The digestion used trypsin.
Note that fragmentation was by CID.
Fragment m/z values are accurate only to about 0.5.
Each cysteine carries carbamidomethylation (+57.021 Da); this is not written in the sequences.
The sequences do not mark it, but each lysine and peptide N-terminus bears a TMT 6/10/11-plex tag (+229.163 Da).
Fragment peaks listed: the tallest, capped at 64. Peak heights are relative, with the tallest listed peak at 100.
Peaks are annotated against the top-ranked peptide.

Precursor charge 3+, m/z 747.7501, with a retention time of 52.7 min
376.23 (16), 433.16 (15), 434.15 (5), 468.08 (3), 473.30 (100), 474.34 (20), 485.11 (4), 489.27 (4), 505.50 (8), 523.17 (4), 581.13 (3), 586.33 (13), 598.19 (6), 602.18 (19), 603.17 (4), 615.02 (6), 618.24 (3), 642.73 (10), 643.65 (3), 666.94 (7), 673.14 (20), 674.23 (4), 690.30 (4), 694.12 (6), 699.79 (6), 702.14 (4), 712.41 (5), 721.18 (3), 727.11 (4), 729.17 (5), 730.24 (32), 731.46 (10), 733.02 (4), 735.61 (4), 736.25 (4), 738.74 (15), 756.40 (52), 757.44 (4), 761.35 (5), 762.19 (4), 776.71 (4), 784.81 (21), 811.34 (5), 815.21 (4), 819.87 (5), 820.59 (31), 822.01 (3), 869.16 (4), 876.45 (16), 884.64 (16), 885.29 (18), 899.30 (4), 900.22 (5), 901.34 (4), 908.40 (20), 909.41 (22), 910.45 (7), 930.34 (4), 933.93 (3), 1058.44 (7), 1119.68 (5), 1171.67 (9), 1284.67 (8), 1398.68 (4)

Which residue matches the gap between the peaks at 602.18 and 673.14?
The gap equals 70.96 and corresponds to alanine (A), which has a residue mass of 71.04.

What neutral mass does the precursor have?
Evaluating 3 × (m/z − 1.00728) gives 2240.228 Da.

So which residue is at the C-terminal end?
Residue: lysine (K).

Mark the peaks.
376.23 = y1, 473.30 = y2, 474.34 = y2 isotope, 586.33 = b8++, 602.18 = y3, 603.17 = y3 isotope, 642.73 = b9++, 673.14 = y4, 674.23 = y4 isotope, 699.79 = b10++, 712.41 = y5-H2O, 730.24 = y5, 756.40 = b11++, 784.81 = b12++, 820.59 = b13++, 876.45 = b14-H2O++ or b14-NH3++, 885.29 = b14++, 930.34 = b6, 1058.44 = b7, 1171.67 = b8, 1284.67 = b9, 1398.68 = b10

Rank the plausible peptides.
VEEDLDQILNLGAEPK
P(correct): 0.99

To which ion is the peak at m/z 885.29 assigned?
Ion b14++ is the peak at m/z 885.29: the first 14 residues (VEEDLDQILNLGAE), charge 2+.

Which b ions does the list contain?
b6, b7, b8, b9, b10, b11, b12, b13 and b14.